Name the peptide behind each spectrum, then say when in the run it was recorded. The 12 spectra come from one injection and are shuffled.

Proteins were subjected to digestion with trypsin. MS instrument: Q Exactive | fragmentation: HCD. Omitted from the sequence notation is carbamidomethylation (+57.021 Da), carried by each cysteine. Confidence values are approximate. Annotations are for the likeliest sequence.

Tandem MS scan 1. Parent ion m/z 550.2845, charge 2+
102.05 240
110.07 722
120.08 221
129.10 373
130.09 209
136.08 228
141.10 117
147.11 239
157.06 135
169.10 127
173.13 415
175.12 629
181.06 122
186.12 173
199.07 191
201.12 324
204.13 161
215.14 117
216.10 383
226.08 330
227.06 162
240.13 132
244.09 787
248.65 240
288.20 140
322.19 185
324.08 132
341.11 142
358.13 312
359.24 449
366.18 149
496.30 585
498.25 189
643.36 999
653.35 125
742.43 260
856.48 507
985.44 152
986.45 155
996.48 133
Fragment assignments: 175.12 (y1) | 288.20 (y2) | 359.24 (y3) | 496.30 (y4) | 248.65 (y4²⁺) | 643.36 (y5) | 322.19 (y5²⁺) | 742.43 (y6) | 856.48 (y7) | 244.09 (b2) | 358.13 (b3) | 226.08 (b2-H2O) | 227.06 (b2-NH3) | 341.11 (b3-NH3) | 216.10 (a2) | 102.05 (imm. E) | 110.07 (imm. H) | 120.08 (imm. F)
Candidates:
* NENVFHAIR (confidence 99%)
Retention time: 40.7 min

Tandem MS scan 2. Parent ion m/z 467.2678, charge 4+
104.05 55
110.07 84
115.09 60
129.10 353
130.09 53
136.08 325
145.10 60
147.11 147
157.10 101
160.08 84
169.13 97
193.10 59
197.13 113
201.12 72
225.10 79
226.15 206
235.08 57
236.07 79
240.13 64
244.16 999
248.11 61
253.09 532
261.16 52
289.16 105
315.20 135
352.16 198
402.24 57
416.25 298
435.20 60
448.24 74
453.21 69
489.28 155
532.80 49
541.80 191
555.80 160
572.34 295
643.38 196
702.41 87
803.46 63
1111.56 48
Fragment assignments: 147.11 (y1) | 244.16 (y2) | 315.20 (y3) | 416.25 (y4) | 572.34 (y6) | 643.38 (y7) | 253.09 (b2) | 352.16 (b3) | 453.21 (b4) | 555.80 (b10²⁺) | 129.10 (y1-H2O) | 130.09 (y1-NH3) | 226.15 (y2-H2O) | 235.08 (b2-H2O) | 435.20 (b4-H2O) | 225.10 (a2) | 157.10 (int GV) | 169.13 (int PV-CO) | 197.13 (int PV) | 201.12 (int VT) | 110.07 (imm. H) | 136.08 (imm. Y)
Candidates:
* DHVTKPVIGYIAGVTAPK (confidence 99%)
Retention time: 80.9 min

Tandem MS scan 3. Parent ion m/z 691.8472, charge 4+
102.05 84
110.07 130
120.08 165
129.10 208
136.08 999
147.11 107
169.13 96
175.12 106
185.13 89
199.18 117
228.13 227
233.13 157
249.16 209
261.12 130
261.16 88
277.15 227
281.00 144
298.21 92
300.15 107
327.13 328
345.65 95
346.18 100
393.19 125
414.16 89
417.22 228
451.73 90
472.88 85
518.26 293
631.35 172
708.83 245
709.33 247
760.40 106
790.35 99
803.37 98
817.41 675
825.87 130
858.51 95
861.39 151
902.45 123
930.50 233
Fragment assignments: 175.12 (y1) | 346.18 (y3) | 417.22 (y4) | 518.26 (y5) | 631.35 (y6) | 760.40 (y7) | 817.41 (y8) | 930.50 (y9) | 345.65 (b6²⁺) | 803.37 (b7) | 902.45 (b8) | 451.73 (b8²⁺) | 708.83 (b13²⁺) | 472.88 (b13³⁺) | 790.35 (b14²⁺) | 825.87 (b15²⁺) | 861.39 (b16²⁺) | 393.19 (b7-H2O²⁺) | 185.13 (int AI) | 298.21 (int AIL) | 300.15 (int LGE) | 327.13 (int PND) | 414.16 (int SPND) | 102.05 (imm. E) | 110.07 (imm. H) | 136.08 (imm. Y) | 709.33 (b13²⁺ 13C)
Candidates:
* NHDHVSIVTSPNDYAAILGELTANGR (confidence 99%)
Retention time: 132.0 min

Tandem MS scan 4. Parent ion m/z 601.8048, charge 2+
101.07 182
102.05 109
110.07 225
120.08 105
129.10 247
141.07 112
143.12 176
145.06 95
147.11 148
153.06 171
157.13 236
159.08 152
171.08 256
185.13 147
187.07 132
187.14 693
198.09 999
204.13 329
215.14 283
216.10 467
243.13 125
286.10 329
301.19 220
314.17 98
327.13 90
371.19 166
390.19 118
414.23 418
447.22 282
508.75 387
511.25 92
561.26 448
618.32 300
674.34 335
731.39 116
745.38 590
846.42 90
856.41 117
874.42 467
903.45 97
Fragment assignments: 147.11 (y1) | 204.13 (y2) | 390.19 (y4) | 447.22 (y5) | 561.26 (y6) | 674.34 (y7) | 745.38 (y8) | 874.42 (y9) | 145.06 (b2) | 216.10 (b3) | 129.10 (y1-H2O) | 856.41 (y9-H2O) | 198.09 (b3-H2O) | 511.25 (b6-H2O) | 141.07 (int SA-H2O) | 157.13 (int AL-CO) | 159.08 (int SA) | 185.13 (int AL) | 187.07 (int GE) | 215.14 (int LE-CO) | 243.13 (int LE) | 314.17 (int ALE) | 102.05 (imm. E)
Candidates:
* GSALEALNGGEGK (confidence 99%)
Retention time: 50.0 min

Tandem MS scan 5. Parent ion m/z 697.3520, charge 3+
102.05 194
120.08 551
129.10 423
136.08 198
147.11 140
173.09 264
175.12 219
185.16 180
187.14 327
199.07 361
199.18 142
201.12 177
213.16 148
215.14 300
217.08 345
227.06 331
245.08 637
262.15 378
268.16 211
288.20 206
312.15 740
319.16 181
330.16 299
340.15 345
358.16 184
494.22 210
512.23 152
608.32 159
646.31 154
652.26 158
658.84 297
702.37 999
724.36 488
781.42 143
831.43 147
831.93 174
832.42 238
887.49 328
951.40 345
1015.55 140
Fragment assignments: 175.12 (y1) | 262.15 (y2) | 702.37 (y6) | 887.49 (y8) | 1015.55 (y9) | 608.32 (y11²⁺) | 658.84 (y12²⁺) | 724.36 (y13²⁺) | 831.43 (y15²⁺) | 245.08 (b2) | 358.16 (b3) | 227.06 (b2-H2O) | 340.15 (b3-H2O) | 512.23 (b5-H2O) | 102.05 (a1) | 217.08 (a2) | 330.16 (a3) | 173.09 (int AT) | 187.14 (int TI-CO) | 215.14 (int TI)
Candidates:
* EDLATIMTAEQGKPITESR (confidence 99%)
Retention time: 93.4 min

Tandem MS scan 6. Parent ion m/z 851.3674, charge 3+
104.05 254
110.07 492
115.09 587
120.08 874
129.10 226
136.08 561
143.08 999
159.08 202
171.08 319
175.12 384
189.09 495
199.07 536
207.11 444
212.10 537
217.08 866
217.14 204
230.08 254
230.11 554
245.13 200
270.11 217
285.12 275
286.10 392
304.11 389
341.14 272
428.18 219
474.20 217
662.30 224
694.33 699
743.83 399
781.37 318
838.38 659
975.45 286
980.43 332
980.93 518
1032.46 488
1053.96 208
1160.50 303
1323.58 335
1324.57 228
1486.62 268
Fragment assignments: 175.12 (y1) | 694.33 (y6) | 781.37 (y7) | 838.38 (y8) | 975.45 (y9) | 1032.46 (y10) | 1323.58 (y12) | 662.30 (y12²⁺) | 743.83 (y13²⁺) | 980.43 (y18²⁺) | 1053.96 (y19²⁺) | 143.08 (b2) | 230.11 (b3) | 212.10 (b3-H2O) | 341.14 (b4-H2O) | 115.09 (a2) | 159.08 (int AS) | 189.09 (int SE-CO) | 199.07 (int SE-H2O) | 217.08 (int SE) | 217.14 (int MI-CO) | 230.08 (int GGD) | 245.13 (int MI) | 286.10 (int SES-H2O) | 304.11 (int SES) | 104.05 (imm. M) | 110.07 (imm. H) | 120.08 (imm. F) | 136.08 (imm. Y) | 980.93 (y18²⁺ 13C)
Candidates:
* AASESFGGDMIYYQGHGSPGMYAR (confidence 99%)
Retention time: 92.1 min

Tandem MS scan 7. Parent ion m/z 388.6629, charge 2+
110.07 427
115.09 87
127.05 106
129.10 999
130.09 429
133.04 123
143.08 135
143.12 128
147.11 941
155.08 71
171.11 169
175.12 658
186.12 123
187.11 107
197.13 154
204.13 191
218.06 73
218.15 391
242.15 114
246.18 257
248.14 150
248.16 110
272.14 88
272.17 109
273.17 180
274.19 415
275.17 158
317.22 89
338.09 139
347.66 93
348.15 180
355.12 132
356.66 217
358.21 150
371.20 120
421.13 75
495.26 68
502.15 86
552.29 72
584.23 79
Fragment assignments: 147.11 (y1) | 204.13 (y2) | 275.17 (y3) | 218.06 (b2) | 355.12 (b3) | 502.15 (b4) | 129.10 (y1-H2O) | 130.09 (y1-NH3) | 186.12 (y2-H2O) | 187.11 (y2-NH3) | 358.21 (y4-CH4SO) | 552.29 (y6-CH4SO) | 133.04 (a1) | 356.66 (precursor-CH4SO²⁺) | 110.07 (imm. H)
Candidates:
* CGHM(+15.99)AGK (confidence 98%)
Retention time: 0.7 min

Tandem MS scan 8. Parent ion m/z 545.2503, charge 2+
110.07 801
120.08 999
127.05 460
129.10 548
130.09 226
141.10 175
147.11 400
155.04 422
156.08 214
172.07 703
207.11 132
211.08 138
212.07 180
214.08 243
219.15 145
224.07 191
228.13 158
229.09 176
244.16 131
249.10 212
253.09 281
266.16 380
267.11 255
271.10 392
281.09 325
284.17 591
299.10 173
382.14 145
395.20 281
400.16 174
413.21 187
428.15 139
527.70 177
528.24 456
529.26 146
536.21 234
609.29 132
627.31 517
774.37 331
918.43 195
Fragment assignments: 147.11 (y1) | 284.17 (y2) | 413.21 (y3) | 528.24 (y4) | 627.31 (y5) | 774.37 (y6) | 918.43 (y8) | 172.07 (b2) | 229.09 (b3) | 129.10 (y1-H2O) | 130.09 (y1-NH3) | 266.16 (y2-H2O) | 395.20 (y3-H2O) | 609.29 (y5-H2O) | 155.04 (b2-NH3) | 211.08 (b3-H2O) | 212.07 (b3-NH3) | 299.10 (b4-NH3) | 249.10 (int EH-H2O) | 267.11 (int EH) | 382.14 (int DEH) | 110.07 (imm. H) | 120.08 (imm. F)
Candidates:
* GNGSFVDEHK (confidence 99%)
Retention time: 14.8 min

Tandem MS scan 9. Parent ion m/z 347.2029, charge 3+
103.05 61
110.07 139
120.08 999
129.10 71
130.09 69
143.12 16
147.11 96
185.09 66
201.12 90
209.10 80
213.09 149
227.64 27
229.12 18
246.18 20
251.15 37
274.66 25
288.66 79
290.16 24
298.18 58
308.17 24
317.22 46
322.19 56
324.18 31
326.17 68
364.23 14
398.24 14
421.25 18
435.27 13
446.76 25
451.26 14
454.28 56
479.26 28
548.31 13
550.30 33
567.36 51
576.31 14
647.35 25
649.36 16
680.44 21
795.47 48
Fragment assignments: 147.11 (y1) | 246.18 (y2) | 317.22 (y3) | 454.28 (y4) | 227.64 (y4²⁺) | 567.36 (y5) | 680.44 (y6) | 795.47 (y7) | 398.24 (y7²⁺) | 446.76 (y8²⁺) | 298.18 (y8³⁺) | 129.10 (y1-H2O) | 130.09 (y1-NH3) | 185.09 (int PD-CO) | 201.12 (int DI-CO) | 209.10 (int HA) | 213.09 (int PD) | 229.12 (int DI) | 251.15 (int IH) | 308.17 (int HAV) | 322.19 (int IHA) | 326.17 (int PDI) | 364.23 (int IIH) | 421.25 (int IHAV) | 435.27 (int IIHA) | 479.26 (int DIIH) | 576.31 (int PDIIH) | 647.35 (int PDIIHA) | 110.07 (imm. H) | 120.08 (imm. F)
Candidates:
* FPDIIHAVK (confidence 99%)
Retention time: 79.9 min

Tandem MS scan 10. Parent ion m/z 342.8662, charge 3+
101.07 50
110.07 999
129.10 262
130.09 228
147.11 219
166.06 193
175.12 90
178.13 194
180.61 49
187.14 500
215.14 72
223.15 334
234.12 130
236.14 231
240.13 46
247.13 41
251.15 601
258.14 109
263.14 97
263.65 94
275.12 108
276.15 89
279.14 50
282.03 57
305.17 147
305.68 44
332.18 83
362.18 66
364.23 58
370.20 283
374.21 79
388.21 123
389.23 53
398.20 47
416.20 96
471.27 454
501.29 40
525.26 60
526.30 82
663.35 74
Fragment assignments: 147.11 (y1) | 276.15 (y2) | 389.23 (y3) | 526.30 (y4) | 263.65 (y4²⁺) | 663.35 (y5) | 332.18 (y5²⁺) | 305.17 (y7³⁺) | 251.15 (b2) | 364.23 (b3) | 501.29 (b4) | 129.10 (y1-H2O) | 130.09 (y1-NH3) | 258.14 (y2-H2O) | 223.15 (a2) | 247.13 (int HH-CO) | 275.12 (int HH) | 388.21 (int HLH) | 525.26 (int HLHH) | 110.07 (imm. H)
Candidates:
* LHLHHLEK (confidence 99%)
Retention time: 11.8 min

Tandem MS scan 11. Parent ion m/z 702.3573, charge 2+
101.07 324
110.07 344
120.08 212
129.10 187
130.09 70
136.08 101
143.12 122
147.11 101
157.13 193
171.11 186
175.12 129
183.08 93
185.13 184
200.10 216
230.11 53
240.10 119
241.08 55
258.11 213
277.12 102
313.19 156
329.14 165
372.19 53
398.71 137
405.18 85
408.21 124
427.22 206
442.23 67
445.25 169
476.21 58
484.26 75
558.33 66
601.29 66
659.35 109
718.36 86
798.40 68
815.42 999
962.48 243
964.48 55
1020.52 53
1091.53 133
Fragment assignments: 175.12 (y1) | 445.25 (y4) | 558.33 (y5) | 718.36 (y6) | 815.42 (y7) | 408.21 (y7²⁺) | 962.48 (y8) | 1091.53 (y9) | 185.13 (b2) | 313.19 (b3) | 442.23 (b4) | 798.40 (y7-NH3) | 601.29 (y10-H2O²⁺) | 157.13 (a2) | 143.12 (int IG-CO) | 171.11 (int IG) | 200.10 (int AQ) | 230.11 (int QE-CO) | 240.10 (int QE-H2O) | 258.11 (int QE) | 277.12 (int EF) | 329.14 (int AQE) | 405.18 (int QEF) | 476.21 (int AQEF) | 101.07 (imm. Q) | 120.08 (imm. F)
Candidates:
* IAQEFPCIGNVR (confidence 99%)
Retention time: 83.8 min

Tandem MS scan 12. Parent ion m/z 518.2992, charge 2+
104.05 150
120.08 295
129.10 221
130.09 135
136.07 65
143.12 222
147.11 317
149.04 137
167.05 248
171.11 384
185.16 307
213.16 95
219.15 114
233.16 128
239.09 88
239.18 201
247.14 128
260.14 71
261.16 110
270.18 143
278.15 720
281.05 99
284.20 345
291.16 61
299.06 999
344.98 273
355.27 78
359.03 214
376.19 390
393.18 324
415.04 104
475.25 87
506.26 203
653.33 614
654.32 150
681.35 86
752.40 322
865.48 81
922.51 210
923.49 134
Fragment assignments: 147.11 (y1) | 278.15 (y2) | 393.18 (y3) | 506.26 (y4) | 653.33 (y5) | 752.40 (y6) | 865.48 (y7) | 922.51 (y8) | 171.11 (b2) | 284.20 (b3) | 129.10 (y1-H2O) | 130.09 (y1-NH3) | 260.14 (y2-H2O) | 143.12 (a2) | 185.16 (int LV-CO) | 213.16 (int LV) | 219.15 (int VF-CO) | 233.16 (int FL-CO) | 247.14 (int VF) | 261.16 (int FL) | 270.18 (int GLV) | 376.19 (int FLD) | 475.25 (int VFLD) | 104.05 (imm. M) | 120.08 (imm. F)
Candidates:
* LGLVFLDMK (confidence 99%)
Retention time: 125.8 min